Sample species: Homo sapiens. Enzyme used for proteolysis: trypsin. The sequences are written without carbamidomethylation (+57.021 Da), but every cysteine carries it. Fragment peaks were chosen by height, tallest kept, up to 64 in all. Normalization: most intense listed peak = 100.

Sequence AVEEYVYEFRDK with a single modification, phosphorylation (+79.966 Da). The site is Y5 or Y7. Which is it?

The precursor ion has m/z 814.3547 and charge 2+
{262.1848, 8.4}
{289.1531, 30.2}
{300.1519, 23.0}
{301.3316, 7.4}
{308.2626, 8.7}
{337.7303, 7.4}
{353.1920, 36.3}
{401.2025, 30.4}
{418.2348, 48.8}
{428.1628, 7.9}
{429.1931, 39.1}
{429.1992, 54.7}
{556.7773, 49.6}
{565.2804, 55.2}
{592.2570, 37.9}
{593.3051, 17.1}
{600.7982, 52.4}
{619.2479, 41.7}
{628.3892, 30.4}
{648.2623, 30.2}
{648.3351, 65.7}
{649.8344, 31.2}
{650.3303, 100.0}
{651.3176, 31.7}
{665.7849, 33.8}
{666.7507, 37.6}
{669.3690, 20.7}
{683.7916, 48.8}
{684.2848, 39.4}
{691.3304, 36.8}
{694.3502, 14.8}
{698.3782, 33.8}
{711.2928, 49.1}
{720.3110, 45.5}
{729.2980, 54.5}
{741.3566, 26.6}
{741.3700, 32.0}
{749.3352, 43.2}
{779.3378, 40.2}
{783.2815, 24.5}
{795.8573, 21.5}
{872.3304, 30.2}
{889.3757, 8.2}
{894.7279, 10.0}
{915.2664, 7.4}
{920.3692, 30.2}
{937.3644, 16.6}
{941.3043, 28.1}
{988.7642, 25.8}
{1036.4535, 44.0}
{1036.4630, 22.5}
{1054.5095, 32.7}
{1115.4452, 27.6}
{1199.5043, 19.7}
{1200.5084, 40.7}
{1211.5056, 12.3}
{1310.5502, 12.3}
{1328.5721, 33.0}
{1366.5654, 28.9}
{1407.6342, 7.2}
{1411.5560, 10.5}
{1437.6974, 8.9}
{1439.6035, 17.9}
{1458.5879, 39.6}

With the modification on Y7 there is a fit to b5 at 592.2570, b6 at 691.3304 and y7 at 1036.4535; with it on Y5 there is not. The site is Y7: AVEEYVY(+79.97)EFRDK.

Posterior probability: 99%
Annotated peaks:
b3: 300.1519
a4: 401.2025
y3: 418.2348
b4: 429.1992
b5: 592.2570
b10++: 683.7916
b6: 691.3304
y5: 694.3502
y10-H2O++: 720.3110
y10++: 729.2980
y6-NH3: 920.3692
y6: 937.3644
y7: 1036.4535
y8: 1199.5043
y9-H2O: 1310.5502
y9: 1328.5721
b10: 1366.5654
y10-H2O: 1439.6035